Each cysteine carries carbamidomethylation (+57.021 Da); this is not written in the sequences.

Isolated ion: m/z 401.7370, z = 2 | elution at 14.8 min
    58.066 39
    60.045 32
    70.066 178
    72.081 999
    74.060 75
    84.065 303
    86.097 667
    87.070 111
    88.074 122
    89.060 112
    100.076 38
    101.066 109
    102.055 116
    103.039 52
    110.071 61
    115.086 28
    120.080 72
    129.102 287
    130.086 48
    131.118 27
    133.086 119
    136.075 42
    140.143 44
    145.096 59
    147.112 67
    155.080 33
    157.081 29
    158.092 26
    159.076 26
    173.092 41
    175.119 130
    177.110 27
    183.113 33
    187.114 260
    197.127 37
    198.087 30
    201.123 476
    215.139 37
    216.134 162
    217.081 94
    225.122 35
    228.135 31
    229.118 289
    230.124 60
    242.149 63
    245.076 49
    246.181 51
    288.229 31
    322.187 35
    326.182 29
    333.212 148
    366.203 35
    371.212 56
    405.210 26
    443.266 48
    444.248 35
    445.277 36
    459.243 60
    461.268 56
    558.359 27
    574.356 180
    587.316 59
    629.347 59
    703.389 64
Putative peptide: VELQSKV [very high]
Mods: none | Formula: C35H63N9O12 | Monoisotopic mass: 801.4596 Da | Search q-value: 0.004 | From protein: Keratin, type II cytoskeletal 2 epidermal (KRT2, P35908) | Taxon: Homo sapiens | Measured neutral mass: 801.459 Da | Stretches of unproven order: K6-V7
Fragment annotation: 72.081: imm(V), 86.097: imm(L/I), 201.123: a2, 229.118: b2, 574.356: y5, 216.134: SK internal, 333.212: y3, 102.055: imm(E), 703.389: y6, 242.149: LQ internal, 230.124: b2 isotope, 461.268: y4, 246.181: y2, 443.266: y4-H2O, 100.076: y1-H2O, 444.248: y4-NH3, 60.045: imm(S)

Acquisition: Biological source: Mus musculus. Experimental condition: strain: C57BL/6N; material: colonic mucus, MUC2 gel band; genotype: wild type. For digestion, trypsin was used. The instrument in this experiment was Q Exactive HF.